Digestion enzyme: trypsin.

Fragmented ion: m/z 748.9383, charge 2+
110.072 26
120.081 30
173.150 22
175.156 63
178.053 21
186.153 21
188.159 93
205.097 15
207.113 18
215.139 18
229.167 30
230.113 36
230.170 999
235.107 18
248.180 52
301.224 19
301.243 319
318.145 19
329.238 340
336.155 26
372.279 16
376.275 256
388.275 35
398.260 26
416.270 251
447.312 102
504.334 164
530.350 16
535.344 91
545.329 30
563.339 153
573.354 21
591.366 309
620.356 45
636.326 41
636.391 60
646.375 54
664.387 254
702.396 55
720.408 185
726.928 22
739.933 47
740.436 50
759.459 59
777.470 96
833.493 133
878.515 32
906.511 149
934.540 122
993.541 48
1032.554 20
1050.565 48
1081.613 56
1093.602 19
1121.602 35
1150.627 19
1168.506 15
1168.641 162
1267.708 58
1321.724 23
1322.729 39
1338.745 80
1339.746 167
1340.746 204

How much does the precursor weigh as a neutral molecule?
Taking the proton mass 1.00728 off the m/z and then multiplying by 2 gives 1495.862 Da.

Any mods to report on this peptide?
Yes, the peptide bears a TMT 6/10/11-plex tag on the N-terminus and a TMT 6/10/11-plex tag on K10.

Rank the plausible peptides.
[+229.1629]-VSFTIESGAK[+229.1629]
P(correct): 99%

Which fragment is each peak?
120.081 (imm F) | 207.113 (int. SF-CO) | 215.139 (int. TI) | 230.170 (whole tag) | 235.107 (int. SF) | 301.243 (a1) | 318.145 (int. SFT-H2O) | 329.238 (b1) | 336.155 (int. SFT) | 376.275 (y1) | 388.275 (a2) | 398.260 (b2-H2O) | 416.270 (b2) | 447.312 (y2) | 504.334 (y3) | 535.344 (a3) | 545.329 (b3-H2O) | 563.339 (b3) | 573.354 (y4-H2O) | 591.366 (y4) | 636.391 (a4) | 646.375 (b4-H2O) | 664.387 (b4) | 702.396 (y5-H2O) | 720.408 (y5) | 739.933 (p-H2O^2) | 740.436 (p-H2O^2 iso1) | 759.459 (b5-H2O) | 777.470 (b5) | 833.493 (y6) | 878.515 (a6) | 906.511 (b6) | 934.540 (y7) | 993.541 (b7) | 1032.554 (b8-H2O) | 1050.565 (b8) | 1081.613 (y8) | 1093.602 (a9) | 1121.602 (b9) | 1150.627 (y9-H2O) | 1168.641 (y9)

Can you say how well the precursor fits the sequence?
The theoretical m/z is 748.9399, which gives an error of -2.1 ppm.

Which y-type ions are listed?
y1, y2, y3, y4, y5, y6, y7, y8 and y9.